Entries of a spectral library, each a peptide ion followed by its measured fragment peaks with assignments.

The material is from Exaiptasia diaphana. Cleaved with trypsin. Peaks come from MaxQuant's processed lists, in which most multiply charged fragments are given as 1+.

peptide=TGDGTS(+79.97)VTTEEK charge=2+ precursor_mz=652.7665
112.05   145
129.10   130 "y1-H2O"
131.08   93 "a2"
136.06   58
147.11   122 "y1"
159.08   275 "b2"
258.15   60 "y2-H2O"
274.10   283 "b3"
276.16   199 "y2"
331.12   98 "b4"
355.07   96
359.03   262
388.19   59 "y7-H3PO4^2"
414.16   70 "b5-H2O"
429.09   59
429.71   64
430.09   127
506.25   185 "y4"
535.24   59
555.13   63
582.25   85
607.29   536 "y5"
706.36   151 "y6"
775.39   264 "y7-H3PO4"
858.42   183
873.36   231 "y7"
876.43   105 "y8-H3PO4"
889.43   70
915.44   256
933.45   174 "y9-H3PO4"
1030.47   351
1031.43   186 "y9"
1048.48   118 "y10-H3PO4"
1087.49   180
1146.45   70 "y10"
1170.53   324
1188.54   999
1206.55   72
1286.52   210
1304.52   174 "prec"
Confidence: 0.99